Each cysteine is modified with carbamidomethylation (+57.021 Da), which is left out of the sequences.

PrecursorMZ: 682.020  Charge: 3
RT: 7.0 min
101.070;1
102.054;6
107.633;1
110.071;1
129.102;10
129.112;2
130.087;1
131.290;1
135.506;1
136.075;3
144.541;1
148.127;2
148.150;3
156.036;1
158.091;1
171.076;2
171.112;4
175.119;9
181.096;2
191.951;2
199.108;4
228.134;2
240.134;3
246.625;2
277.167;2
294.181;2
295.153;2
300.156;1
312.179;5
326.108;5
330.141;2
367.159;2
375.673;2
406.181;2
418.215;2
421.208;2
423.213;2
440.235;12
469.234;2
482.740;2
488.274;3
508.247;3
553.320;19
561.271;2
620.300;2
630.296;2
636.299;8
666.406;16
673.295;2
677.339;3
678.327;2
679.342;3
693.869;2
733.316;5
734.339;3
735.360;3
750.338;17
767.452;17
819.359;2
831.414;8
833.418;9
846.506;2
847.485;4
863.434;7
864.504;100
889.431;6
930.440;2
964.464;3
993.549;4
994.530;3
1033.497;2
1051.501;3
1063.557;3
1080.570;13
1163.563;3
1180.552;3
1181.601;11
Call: KEYSQNLTSEPTLLQHR [99%]
PTMs: none
Formula: C88H142N26O30
Calculated monoisotopic mass: 2043.0385 Da
Matched intensity: 74%
Cleavages seen: 14 of 16
Measured neutral mass: 2043.038 Da
Peak identities: 101.070 Imm-Q; 102.054 Imm-E; 110.071 Imm-H; 129.112 Imm-R; 136.075 Imm-Y; 158.091 y1-17; 171.112 PT-28 internal; 175.119 y1; 181.096 PT-18 internal; 199.108 PT internal; 228.134 NL internal; 240.134 b2-18; 277.167 y4(2+); 295.153 y2-17; 312.179 y2; 330.141 SQN internal; 367.159 b6-17(2+); 375.673 b6(2+); 421.208 b3; 423.213 y3-17; 440.235 y3; 482.740 b8(2+); 488.274 y8-18(2+); 508.247 b4; 553.320 y4; 630.296 b11-18(2+); 636.299 b5; 666.406 y5; 733.316 b6-17; 750.338 b6; 767.452 y6; 846.506 y7-18; 847.485 y7-17; 863.434 b7; 864.504 y7; 964.464 b8; 993.549 y8; 1033.497 b9-18; 1051.501 b9; 1063.557 y9-17; 1080.570 y9; 1180.552 b10

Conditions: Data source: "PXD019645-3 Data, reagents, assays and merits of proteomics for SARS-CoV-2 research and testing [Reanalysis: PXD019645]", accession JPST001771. Experimental condition: material: cells. Digestion protease: trypsin. Data acquired on Orbitrap Fusion Lumos.